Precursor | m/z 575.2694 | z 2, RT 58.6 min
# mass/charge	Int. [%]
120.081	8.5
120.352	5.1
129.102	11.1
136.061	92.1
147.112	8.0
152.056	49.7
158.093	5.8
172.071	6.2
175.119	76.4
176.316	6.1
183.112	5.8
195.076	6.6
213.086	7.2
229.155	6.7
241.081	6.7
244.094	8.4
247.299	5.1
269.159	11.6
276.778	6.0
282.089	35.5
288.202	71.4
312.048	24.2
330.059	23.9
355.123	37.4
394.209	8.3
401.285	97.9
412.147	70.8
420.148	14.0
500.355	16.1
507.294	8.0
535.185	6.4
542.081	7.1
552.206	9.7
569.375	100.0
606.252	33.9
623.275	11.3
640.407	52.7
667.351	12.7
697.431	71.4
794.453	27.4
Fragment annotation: 175.119 y1 | 288.202 y2 | 401.285 y3 | 500.355 y4 | 667.351 y5 | 241.081 b2 | 355.123 b3 | 412.147 b4 | 158.093 y1-NH3 | 569.375 y5-H3PO4 | 640.407 y6-H3PO4 | 697.431 y7-H3PO4 | 552.206 b6-H3PO4 | 213.086 a2 | 172.071 internal NG | 244.094 internal EN
Peptide matches:
  (-17.03)-QENGAS(+79.97)VILR: secure
Chemical formula: C45H77N14O19P | Theoretical neutral mass: 1148.5227 Da | Precursor error: +1.3 ppm | Share of listed intensity explained: 61% | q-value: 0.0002 | Source protein: Elongation factor 1-delta (EEF1D, P29692)

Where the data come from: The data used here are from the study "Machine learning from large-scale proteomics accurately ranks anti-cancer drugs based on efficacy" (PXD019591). The sample under study is from Homo sapiens. Sample details: material: cancer cell line. The protein sample was treated with trypsin for digestion. Spectra from Q Exactive Plus.